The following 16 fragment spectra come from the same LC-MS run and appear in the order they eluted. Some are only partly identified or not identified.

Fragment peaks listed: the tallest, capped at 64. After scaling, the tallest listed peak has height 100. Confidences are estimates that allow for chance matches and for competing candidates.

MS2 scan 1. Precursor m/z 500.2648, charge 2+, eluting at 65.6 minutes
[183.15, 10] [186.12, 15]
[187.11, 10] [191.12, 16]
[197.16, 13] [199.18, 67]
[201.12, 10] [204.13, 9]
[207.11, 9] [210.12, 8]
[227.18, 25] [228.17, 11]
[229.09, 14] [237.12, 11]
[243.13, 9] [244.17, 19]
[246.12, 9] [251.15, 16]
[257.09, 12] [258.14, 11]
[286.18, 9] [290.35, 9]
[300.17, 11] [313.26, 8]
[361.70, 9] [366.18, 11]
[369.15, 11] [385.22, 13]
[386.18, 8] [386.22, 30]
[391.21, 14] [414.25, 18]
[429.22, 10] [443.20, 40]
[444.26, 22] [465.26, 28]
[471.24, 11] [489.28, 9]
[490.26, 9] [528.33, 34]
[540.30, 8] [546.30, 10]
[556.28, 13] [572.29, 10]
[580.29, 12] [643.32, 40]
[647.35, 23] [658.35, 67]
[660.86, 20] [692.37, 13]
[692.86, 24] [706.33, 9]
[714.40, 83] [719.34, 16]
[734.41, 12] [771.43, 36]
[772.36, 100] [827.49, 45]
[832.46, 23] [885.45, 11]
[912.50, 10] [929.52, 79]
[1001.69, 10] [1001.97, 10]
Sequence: no confident match

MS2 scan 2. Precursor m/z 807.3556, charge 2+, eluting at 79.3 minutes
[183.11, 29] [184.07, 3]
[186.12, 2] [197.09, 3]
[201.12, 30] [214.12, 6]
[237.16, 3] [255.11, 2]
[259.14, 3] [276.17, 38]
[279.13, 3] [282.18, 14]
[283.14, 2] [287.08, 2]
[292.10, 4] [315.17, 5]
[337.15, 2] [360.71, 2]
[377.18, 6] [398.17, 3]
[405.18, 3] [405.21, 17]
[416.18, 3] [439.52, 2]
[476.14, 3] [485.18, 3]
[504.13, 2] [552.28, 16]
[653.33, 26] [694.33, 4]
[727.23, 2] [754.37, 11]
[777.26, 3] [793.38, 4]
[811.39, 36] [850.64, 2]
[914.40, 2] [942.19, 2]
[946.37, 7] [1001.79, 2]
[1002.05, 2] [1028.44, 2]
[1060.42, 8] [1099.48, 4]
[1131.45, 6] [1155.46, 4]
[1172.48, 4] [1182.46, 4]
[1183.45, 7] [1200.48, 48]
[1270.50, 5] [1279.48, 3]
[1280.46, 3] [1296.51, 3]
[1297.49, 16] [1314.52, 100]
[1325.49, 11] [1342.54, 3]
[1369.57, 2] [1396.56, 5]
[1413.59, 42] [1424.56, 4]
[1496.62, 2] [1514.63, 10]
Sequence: unassigned

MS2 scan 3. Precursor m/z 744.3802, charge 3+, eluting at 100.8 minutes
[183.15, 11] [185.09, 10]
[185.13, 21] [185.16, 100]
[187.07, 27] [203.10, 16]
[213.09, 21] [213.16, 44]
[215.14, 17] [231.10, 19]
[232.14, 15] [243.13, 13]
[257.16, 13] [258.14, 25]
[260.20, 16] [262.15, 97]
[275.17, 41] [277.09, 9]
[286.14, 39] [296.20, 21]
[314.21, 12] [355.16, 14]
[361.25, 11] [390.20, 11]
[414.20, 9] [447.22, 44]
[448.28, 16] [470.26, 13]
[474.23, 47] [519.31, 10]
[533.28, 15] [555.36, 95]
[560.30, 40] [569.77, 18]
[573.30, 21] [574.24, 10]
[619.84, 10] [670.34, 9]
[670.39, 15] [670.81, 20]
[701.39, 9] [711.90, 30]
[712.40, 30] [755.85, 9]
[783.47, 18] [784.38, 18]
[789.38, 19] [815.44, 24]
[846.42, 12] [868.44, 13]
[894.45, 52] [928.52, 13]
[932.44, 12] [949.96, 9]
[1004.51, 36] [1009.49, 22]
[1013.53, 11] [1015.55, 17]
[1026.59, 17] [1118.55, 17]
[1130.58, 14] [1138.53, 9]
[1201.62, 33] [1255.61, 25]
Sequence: IVTEPLGGAHHNPEQMASTLK via the M+1 peak
Probability: 0.90
Bond coverage: 11 of 20
Fragment assignments:
[183.15, 11](?) [185.09, 10](?)
[185.13, 21](?) [185.16, 100](a2)
[187.07, 27](?) [203.10, 16](?)
[213.09, 21](?) [213.16, 44](b2)
[215.14, 17](?) [231.10, 19](?)
[232.14, 15](?) [243.13, 13](?)
[257.16, 13](?) [258.14, 25](?)
[260.20, 16](y2) [262.15, 97](?)
[275.17, 41](?) [277.09, 9](?)
[286.14, 39](?) [296.20, 21](b3-H2O)
[314.21, 12](b3) [355.16, 14](internal PEQ)
[361.25, 11](y3) [390.20, 11](?)
[414.20, 9](?) [447.22, 44](?)
[448.28, 16](y4) [470.26, 13](?)
[474.23, 47](?) [519.31, 10](y5)
[533.28, 15](internal PLGGAH) [555.36, 95](?)
[560.30, 40](?) [569.77, 18](?)
[573.30, 21](?) [574.24, 10](?)
[619.84, 10](?) [670.34, 9](?)
[670.39, 15](?) [670.81, 20](?)
[701.39, 9](?) [711.90, 30](?)
[712.40, 30](?) [755.85, 9](?)
[783.47, 18](?) [784.38, 18](?)
[789.38, 19](y15++) [815.44, 24](?)
[846.42, 12](?) [868.44, 13](?)
[894.45, 52](y17++) [928.52, 13](?)
[932.44, 12](?) [949.96, 9](y18-H2O++)
[1004.51, 36](y9) [1009.49, 22](y19++)
[1013.53, 11](?) [1015.55, 17](?)
[1026.59, 17](?) [1118.55, 17](y10)
[1130.58, 14](?) [1138.53, 9](?)
[1201.62, 33](?) [1255.61, 25](y11)

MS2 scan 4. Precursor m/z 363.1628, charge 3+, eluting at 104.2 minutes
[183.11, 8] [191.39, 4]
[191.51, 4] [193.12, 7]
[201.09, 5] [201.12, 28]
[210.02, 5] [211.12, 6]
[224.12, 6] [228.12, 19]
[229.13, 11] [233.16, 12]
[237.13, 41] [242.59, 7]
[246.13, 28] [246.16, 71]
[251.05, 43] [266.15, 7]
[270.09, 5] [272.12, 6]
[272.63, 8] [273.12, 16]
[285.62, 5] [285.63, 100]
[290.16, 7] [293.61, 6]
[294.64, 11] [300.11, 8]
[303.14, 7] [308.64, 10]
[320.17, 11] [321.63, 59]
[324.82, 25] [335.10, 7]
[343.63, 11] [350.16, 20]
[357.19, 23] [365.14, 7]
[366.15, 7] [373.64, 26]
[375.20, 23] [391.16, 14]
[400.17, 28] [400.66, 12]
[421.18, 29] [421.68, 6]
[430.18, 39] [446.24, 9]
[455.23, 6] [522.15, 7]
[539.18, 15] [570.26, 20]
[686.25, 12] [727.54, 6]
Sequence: unidentified

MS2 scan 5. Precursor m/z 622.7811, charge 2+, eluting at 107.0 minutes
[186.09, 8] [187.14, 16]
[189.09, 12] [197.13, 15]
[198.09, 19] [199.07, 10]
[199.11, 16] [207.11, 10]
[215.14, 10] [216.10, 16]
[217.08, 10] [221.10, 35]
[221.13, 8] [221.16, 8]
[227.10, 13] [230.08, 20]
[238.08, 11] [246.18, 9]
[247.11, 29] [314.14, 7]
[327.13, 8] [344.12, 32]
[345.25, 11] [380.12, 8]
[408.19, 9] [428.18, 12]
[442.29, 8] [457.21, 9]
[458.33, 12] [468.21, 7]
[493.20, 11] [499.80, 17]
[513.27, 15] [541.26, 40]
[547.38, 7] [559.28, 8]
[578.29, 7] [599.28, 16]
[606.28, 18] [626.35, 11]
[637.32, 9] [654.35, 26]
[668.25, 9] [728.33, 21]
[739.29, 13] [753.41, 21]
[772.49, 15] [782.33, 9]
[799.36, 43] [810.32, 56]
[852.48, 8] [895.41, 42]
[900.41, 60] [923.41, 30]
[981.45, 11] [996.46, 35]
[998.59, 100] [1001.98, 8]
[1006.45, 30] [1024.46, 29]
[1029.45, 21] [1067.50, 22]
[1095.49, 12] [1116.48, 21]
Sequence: unknown

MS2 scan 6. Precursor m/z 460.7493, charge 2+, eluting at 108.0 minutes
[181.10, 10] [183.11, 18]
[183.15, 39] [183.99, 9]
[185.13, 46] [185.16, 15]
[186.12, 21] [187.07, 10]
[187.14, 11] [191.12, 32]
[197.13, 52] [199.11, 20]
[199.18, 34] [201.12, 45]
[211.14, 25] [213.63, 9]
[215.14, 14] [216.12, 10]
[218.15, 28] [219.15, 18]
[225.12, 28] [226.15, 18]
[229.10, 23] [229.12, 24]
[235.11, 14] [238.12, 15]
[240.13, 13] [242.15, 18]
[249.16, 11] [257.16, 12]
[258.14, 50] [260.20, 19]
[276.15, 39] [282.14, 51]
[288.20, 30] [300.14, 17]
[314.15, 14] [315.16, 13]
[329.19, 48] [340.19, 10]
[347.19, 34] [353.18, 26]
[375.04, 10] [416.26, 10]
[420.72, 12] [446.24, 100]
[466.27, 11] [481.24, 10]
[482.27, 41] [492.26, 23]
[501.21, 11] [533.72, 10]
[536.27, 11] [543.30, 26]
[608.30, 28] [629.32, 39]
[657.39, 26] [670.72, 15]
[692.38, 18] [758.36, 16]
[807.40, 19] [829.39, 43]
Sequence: LDFVPMAK
Probability: 0.65
Fragment assignments:
[181.10, 10](?) [183.11, 18](?)
[183.15, 39](?) [183.99, 9](?)
[185.13, 46](?) [185.16, 15](?)
[186.12, 21](?) [187.07, 10](?)
[187.14, 11](?) [191.12, 32](?)
[197.13, 52](?) [199.11, 20](?)
[199.18, 34](?) [201.12, 45](a2)
[211.14, 25](?) [213.63, 9](?)
[215.14, 14](?) [216.12, 10](?)
[218.15, 28](y2) [219.15, 18](?)
[225.12, 28](?) [226.15, 18](?)
[229.10, 23](?) [229.12, 24](b2)
[235.11, 14](?) [238.12, 15](?)
[240.13, 13](?) [242.15, 18](?)
[249.16, 11](?) [257.16, 12](?)
[258.14, 50](?) [260.20, 19](?)
[276.15, 39](?) [282.14, 51](?)
[288.20, 30](?) [300.14, 17](?)
[314.15, 14](?) [315.16, 13](?)
[329.19, 48](?) [340.19, 10](?)
[347.19, 34](?) [353.18, 26](?)
[375.04, 10](?) [416.26, 10](?)
[420.72, 12](?) [446.24, 100](y4)
[466.27, 11](?) [481.24, 10](?)
[482.27, 41](?) [492.26, 23](?)
[501.21, 11](?) [533.72, 10](?)
[536.27, 11](?) [543.30, 26](?)
[608.30, 28](?) [629.32, 39](?)
[657.39, 26](?) [670.72, 15](?)
[692.38, 18](y6) [758.36, 16](?)
[807.40, 19](y7) [829.39, 43](?)

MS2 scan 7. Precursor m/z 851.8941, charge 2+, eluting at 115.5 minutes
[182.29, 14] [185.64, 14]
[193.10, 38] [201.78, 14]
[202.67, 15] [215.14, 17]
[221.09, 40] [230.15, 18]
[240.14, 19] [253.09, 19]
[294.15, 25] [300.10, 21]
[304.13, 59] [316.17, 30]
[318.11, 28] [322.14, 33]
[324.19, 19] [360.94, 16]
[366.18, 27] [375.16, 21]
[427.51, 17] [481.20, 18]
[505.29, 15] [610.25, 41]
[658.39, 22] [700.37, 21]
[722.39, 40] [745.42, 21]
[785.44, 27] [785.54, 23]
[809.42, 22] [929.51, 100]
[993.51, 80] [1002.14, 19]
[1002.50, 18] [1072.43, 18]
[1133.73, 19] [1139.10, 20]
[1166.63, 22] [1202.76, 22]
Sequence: not identified

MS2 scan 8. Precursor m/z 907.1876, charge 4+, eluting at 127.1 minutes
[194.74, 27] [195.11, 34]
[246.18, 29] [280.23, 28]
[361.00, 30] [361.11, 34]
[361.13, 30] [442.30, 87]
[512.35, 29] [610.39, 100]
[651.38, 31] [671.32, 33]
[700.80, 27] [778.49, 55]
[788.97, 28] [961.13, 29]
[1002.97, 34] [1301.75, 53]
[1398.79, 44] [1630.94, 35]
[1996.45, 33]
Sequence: unidentified

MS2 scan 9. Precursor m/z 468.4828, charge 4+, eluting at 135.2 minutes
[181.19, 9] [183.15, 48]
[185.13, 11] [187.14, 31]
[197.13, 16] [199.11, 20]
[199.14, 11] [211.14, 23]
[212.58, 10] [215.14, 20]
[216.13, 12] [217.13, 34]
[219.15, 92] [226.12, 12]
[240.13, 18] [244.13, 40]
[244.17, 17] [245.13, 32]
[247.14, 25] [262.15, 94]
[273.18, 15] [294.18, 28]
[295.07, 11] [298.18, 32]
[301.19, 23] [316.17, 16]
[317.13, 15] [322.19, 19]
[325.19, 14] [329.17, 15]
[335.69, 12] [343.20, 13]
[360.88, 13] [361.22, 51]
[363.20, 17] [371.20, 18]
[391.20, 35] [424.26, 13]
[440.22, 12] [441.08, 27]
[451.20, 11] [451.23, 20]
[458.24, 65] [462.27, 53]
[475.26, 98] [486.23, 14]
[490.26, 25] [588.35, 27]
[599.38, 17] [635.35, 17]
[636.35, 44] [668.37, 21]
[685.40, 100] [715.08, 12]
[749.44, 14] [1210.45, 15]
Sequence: none found

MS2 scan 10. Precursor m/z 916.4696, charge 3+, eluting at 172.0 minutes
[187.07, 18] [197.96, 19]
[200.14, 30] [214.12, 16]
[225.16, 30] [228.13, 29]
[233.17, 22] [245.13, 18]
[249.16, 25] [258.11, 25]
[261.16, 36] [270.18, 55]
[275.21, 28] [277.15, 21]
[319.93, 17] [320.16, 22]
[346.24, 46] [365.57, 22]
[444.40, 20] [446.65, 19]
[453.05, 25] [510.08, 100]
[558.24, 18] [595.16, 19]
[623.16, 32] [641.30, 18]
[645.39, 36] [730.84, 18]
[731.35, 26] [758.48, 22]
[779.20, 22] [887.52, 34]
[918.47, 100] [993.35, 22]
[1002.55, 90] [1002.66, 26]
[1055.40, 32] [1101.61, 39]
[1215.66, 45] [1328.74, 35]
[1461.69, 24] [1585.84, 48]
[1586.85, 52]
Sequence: none found

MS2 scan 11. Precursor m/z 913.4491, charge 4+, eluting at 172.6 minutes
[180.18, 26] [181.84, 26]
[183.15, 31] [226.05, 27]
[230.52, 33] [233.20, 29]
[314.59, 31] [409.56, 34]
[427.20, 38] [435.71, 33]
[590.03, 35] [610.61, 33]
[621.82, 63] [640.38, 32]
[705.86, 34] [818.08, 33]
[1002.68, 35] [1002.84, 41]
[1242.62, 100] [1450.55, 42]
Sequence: M(+15.99)HIVDLSYPVTADMPLWPGTPAPNFSDLHTVGR
Probability: 0.35
Next best: MHIVDLSYPVTADM(+15.99)PLWPGTPAPNFSDLHTVGR, 0.20
The doubt is over which residue is modified.
Fragment assignments (top candidate):
[180.18, 26](?) [181.84, 26](?)
[183.15, 31](?) [226.05, 27](?)
[230.52, 33](?) [233.20, 29](?)
[314.59, 31](?) [409.56, 34](?)
[427.20, 38](?) [435.71, 33](?)
[590.03, 35](?) [610.61, 33](?)
[621.82, 63](y11++) [640.38, 32](?)
[705.86, 34](y13++) [818.08, 33](?)
[1002.68, 35](?) [1002.84, 41](?)
[1242.62, 100](y11) [1450.55, 42](?)

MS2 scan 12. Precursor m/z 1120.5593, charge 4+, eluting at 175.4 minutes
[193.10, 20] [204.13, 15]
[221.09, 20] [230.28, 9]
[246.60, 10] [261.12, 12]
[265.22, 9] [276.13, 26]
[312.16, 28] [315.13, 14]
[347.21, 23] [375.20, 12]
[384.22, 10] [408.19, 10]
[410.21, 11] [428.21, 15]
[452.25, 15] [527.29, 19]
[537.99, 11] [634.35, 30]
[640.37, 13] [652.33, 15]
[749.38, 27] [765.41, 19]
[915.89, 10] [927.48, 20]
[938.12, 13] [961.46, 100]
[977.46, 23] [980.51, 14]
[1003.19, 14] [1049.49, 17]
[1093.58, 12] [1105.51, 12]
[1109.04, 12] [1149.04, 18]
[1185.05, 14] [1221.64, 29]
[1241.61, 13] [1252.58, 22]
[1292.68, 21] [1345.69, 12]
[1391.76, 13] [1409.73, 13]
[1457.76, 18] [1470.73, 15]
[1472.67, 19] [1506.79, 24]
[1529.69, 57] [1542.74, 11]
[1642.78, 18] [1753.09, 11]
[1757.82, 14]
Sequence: not identified

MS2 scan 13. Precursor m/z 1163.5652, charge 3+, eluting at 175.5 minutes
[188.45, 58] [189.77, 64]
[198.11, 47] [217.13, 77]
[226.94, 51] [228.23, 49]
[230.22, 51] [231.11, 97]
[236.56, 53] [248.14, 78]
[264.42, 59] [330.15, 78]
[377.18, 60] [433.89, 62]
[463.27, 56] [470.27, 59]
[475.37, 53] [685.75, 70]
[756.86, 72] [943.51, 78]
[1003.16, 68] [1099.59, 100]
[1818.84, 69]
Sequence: no reliable match

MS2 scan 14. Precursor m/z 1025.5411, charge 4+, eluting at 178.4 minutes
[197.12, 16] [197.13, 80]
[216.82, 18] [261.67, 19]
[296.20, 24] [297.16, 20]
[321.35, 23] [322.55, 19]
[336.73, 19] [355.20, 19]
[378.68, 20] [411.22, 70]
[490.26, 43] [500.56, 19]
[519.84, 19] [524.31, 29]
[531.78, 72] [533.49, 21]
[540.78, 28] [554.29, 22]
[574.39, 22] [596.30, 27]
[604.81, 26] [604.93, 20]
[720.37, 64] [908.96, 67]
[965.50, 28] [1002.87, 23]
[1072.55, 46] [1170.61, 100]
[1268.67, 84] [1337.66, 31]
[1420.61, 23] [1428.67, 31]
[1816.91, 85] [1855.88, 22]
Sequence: no peptide assigned

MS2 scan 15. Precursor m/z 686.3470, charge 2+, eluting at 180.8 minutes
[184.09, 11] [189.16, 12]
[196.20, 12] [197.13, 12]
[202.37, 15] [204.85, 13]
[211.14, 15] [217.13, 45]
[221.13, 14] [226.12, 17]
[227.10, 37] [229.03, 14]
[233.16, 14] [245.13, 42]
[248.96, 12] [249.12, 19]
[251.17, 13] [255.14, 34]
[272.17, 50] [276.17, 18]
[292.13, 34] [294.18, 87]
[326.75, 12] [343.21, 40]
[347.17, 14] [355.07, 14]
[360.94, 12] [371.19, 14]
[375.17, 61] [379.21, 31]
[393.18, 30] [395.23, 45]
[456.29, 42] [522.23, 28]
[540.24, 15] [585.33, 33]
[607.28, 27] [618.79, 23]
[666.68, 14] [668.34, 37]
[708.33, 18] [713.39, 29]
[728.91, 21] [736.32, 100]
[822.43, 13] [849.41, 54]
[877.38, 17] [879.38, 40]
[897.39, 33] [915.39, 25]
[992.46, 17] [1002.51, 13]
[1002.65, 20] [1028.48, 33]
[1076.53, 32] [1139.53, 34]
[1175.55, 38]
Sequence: not identified

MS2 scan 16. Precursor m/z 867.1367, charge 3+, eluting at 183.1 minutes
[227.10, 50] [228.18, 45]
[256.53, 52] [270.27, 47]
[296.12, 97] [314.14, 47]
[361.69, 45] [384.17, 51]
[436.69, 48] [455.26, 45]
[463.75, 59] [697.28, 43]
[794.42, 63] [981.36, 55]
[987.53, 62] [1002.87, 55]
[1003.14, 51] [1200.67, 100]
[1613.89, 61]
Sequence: no peptide assigned

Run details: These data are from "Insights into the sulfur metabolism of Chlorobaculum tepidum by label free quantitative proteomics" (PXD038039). The specimen is from Chlorobaculum tepidum TLS. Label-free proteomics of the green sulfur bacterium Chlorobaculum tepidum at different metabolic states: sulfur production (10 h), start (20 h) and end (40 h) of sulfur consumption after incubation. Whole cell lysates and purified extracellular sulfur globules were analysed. The proteins were cleaved with trypsin. Acquired with HCD fragmentation.